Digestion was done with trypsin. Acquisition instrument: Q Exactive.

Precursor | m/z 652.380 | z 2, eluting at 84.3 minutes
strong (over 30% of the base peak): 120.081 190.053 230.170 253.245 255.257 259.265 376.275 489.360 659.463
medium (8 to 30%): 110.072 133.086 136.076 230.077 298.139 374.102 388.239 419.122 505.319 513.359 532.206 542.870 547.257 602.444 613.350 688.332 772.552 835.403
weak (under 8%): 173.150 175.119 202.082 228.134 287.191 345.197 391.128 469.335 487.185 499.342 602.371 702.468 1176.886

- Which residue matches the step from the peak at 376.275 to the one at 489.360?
  The observed gap, 113.085, agrees with the residue mass of leucine or isoleucine (L/I), 113.084.

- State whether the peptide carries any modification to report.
  Yes, it has acetylation on the N-terminus, oxidation on M1 and a TMT 6/10/11-plex tag on K9.

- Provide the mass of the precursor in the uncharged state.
  1302.745 Da = 2 × (m/z − 1.00728).

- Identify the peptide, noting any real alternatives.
  (+42.01)-M(+15.99)DNILGLLK(+229.16)
Confidence in the match: secure

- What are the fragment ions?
  b1 (190.05); whole tag (230.17); y1 (376.28); a3 (391.13); b3 (419.12); y2 (489.36); b4 (532.21); y3 (602.44); y4 (659.46); y5 (772.55)

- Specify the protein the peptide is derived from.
  Protein C2-DOMAIN ABA-RELATED 9 (KIW84_061236, A0A9D4W1V2, Pisum sativum), residues 6 to 14 (shared; other genes: 1).

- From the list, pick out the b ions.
  b1, b3 and b4.